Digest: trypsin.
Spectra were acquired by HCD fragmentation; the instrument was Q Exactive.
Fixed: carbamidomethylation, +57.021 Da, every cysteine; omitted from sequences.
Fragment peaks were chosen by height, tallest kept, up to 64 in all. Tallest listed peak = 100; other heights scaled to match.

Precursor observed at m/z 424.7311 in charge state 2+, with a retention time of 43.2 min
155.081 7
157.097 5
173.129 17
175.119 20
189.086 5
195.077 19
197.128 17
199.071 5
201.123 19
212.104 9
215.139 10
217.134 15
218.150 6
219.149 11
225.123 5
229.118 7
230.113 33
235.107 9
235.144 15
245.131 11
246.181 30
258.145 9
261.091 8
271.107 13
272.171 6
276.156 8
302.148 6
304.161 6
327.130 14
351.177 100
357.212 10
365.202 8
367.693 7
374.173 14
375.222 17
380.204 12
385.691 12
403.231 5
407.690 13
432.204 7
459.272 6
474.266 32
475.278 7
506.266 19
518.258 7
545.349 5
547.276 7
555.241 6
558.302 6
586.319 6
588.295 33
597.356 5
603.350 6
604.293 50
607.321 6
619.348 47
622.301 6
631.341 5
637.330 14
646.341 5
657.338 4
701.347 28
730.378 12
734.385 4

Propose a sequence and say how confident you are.
TQIMEVK (0.95)

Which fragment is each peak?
{"b2-H2O": 212.10, "b2": 230.11, "y2": 246.18, "y3-H2O": 357.21, "y6-H2O++": 365.20, "IME internal": 374.17, "y3": 375.22, "y4": 506.27, "y5": 619.35, "y6-NH3": 730.38}

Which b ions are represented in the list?
b2.